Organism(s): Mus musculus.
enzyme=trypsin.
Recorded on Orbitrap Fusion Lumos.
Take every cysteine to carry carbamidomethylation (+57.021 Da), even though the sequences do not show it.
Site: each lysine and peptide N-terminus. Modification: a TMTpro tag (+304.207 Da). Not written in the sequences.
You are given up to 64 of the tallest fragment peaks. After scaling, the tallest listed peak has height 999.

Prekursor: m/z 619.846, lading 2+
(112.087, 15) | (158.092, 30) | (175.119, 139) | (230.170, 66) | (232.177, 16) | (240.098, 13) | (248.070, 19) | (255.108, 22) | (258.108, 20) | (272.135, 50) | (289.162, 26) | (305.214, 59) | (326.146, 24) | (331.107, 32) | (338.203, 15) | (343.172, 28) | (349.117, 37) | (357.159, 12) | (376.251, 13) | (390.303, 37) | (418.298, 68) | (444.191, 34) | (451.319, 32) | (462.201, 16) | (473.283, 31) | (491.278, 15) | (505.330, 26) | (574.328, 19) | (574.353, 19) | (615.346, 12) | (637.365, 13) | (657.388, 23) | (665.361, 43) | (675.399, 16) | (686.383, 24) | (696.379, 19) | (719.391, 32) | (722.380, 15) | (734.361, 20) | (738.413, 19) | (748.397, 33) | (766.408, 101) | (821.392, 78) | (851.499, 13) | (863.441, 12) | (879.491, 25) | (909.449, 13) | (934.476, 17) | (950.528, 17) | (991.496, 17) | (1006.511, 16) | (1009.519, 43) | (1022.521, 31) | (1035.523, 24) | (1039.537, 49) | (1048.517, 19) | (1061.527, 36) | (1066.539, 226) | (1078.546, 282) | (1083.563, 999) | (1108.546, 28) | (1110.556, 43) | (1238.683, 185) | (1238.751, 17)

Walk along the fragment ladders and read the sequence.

The precursor's neutral mass is 1237.677 Da, given m/z 619.846 and charge 2+.

y series | from C-terminus | start H2O + H+ (19.018):
y1 175.119: +156.101 = R
y2 289.162: +114.043 = N
y4 473.283: +184.121 = tentatively A + L/I, order unknown
y5 574.328: +101.045 = T
y6 734.361: +160.033 = C(+57.02)
y7 821.392: +87.031 = S
MH+ minus the last y ion: 417.29 = L/I with the terminal +304.21

Here is the b series, read from the N-terminus and starting from a proton (1.007):
b1 418.298: +417.291 = L/I with the terminal +304.21
b2 505.330: +87.032 = S
b3 665.361: +160.031 = C(+57.02)
b4 766.408: +101.047 = T
b5 879.491: +113.083 = L/I
b6 950.528: +71.037 = A
From the final b ion to the whole peptide (MH+ minus water): 270.15 = tentatively N + R, order unknown

Answer: the peptide is ISCTIANR, with calculated mass 1237.677 Da. These steps cannot tell L from I.

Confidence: 0.99
Peak annotations:
y1: 175.119
y2: 289.162
y4: 473.283
y5: 574.328
y6: 734.361
y7: 821.392
b1: 418.298
b2: 505.330
b3: 665.361
b4: 766.408
b5: 879.491
b6: 950.528
y1-NH3: 158.092
y2-NH3: 272.135
y3-NH3: 343.172
b4-H2O: 748.397
a1: 390.303
a3: 637.365
a4: 738.413
a5: 851.499
parent: 1238.683
SCT-H2O internal: 331.107
SCT internal: 349.117
SCTI internal: 462.201
imm R-NH3: 112.087
tag ion: 305.214